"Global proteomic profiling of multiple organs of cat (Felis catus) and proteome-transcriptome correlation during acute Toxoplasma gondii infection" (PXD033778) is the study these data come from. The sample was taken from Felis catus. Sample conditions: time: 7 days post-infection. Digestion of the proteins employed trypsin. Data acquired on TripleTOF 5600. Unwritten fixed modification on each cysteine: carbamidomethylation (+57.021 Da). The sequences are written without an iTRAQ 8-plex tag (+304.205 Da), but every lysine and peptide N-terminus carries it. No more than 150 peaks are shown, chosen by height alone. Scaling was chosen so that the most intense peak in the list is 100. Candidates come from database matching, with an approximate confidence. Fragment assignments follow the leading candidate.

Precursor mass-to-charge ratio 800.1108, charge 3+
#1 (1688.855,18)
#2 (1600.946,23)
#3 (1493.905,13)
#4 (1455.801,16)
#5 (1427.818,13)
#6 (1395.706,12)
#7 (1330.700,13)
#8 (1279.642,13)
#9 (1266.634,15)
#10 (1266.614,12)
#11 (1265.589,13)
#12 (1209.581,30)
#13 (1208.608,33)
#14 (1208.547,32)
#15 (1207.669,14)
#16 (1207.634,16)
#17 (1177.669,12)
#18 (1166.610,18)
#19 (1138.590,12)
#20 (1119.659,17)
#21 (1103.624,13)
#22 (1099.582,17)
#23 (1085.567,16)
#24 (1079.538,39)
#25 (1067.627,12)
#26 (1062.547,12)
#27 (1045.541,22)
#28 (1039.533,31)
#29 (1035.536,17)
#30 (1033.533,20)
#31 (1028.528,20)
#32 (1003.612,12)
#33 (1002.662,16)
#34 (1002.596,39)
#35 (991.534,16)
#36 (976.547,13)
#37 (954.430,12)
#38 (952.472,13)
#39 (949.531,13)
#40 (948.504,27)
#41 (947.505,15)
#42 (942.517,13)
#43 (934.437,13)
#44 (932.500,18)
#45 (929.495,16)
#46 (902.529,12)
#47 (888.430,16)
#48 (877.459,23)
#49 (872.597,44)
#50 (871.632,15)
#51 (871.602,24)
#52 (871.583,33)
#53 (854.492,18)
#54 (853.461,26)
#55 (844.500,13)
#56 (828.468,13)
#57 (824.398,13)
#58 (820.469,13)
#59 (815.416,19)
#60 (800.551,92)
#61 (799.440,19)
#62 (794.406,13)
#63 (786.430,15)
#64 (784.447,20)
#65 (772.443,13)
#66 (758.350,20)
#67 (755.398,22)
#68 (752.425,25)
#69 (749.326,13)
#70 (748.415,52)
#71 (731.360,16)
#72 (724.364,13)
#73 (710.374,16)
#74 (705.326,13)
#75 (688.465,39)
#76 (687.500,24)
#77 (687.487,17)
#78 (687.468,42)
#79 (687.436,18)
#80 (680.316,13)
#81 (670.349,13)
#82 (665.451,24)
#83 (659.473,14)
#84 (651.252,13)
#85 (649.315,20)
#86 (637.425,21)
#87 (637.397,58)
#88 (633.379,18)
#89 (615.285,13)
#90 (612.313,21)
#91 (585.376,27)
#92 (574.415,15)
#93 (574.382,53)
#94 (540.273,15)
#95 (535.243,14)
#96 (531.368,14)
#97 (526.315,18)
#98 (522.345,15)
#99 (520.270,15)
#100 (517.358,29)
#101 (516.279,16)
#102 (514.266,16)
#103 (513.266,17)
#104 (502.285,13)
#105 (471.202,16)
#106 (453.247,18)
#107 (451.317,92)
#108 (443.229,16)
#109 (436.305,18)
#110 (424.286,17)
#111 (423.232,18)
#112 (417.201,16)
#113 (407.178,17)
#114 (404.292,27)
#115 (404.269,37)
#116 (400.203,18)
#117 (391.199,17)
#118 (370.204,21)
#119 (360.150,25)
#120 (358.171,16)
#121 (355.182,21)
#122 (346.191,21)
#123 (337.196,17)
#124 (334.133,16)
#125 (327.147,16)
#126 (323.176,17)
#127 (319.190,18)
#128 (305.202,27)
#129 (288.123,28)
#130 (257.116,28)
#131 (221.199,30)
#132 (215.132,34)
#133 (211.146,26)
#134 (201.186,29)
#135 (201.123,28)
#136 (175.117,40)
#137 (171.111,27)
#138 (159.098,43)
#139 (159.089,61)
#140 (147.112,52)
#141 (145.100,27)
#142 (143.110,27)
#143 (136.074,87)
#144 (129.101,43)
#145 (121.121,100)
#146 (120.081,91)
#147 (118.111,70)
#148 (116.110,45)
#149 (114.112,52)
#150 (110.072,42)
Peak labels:
114.112,reporter ion
116.110,reporter ion
118.111,reporter ion
121.121,reporter ion
159.089,immonium W
451.317,y1
517.358,b2
520.270,y6^2
574.382,b3
637.397,y2
659.473,a4
687.468,b4
752.425,y3
853.461,y4
871.583,b6
1039.533,y6
1265.589,y8-H2O
Peptide matches:
#1 VLGILAMIDEGETDWK, probability 0.99
PTMs: only the fixed ones
Elemental formula: C94[13C]14H176N24[15N]2O32S
Calculated mass: 2397.3075 Da
Error: +1.3 ppm
Matched intensity: 21%
Bond coverage: 9 of 15